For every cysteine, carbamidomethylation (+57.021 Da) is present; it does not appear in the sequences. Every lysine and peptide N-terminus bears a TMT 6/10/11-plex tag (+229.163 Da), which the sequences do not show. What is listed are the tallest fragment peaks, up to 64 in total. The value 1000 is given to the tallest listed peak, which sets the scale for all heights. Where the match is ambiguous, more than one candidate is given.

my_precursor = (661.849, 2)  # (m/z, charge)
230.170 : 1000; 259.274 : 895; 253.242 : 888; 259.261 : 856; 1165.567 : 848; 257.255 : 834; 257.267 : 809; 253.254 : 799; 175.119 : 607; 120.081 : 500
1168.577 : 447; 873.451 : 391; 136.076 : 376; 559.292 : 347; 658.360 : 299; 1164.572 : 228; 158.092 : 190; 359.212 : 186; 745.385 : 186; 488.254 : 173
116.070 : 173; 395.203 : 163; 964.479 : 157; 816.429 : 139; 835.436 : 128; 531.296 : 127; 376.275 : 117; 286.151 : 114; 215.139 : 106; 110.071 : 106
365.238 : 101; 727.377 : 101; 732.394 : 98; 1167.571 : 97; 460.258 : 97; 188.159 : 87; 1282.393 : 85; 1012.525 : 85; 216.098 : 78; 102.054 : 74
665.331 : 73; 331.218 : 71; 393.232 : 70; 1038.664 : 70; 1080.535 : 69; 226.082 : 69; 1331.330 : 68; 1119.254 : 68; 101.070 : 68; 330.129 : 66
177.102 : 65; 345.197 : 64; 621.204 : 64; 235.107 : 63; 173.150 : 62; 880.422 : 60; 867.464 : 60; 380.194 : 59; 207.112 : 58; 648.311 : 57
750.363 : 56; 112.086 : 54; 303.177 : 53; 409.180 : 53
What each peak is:
175.119,y(1)
303.177,y(2)
665.331,y(6)
835.436,y(8)
964.479,y(9)
359.212,b(1)
488.254,b(2)
559.292,b(3)
658.360,b(4)
745.385,b(5)
816.429,b(6)
873.451,b(7)
158.092,y(1)-NH3
286.151,y(2)-NH3
648.311,y(6)-NH3
727.377,b(5)-H2O
331.218,a(1)
460.258,a(2)
531.296,a(3)
216.098,internal SAG
101.070,Q immonium
102.054,E immonium
112.086,R-NH3 immonium
120.081,F immonium
230.170,intact tag
Peptide: EEAVSAGFQR
Certainty: 99%
Modified residues: only the fixed ones
Molecular formula: C54[13C]4H92N15[15N]O19
Monoisotopic mass: 1321.6829 Da
Intensity explained: 36%
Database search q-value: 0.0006
Species: Mytilus galloprovincialis
Neutral mass: 1321.683 Da

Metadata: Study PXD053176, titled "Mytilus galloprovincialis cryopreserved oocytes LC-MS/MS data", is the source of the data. This one is from Mytilus galloprovincialis. Conditions of this sample: material: oocytes; multiplexed conditions: seawater control, DMSO 1.5 M, ethylene glycol 1.5 M, each cryoprotectant with flash freezing or monitored slow freezing; fraction: 2. The enzyme used for digestion was trypsin. Acquisition was done on LTQ Orbitrap Elite.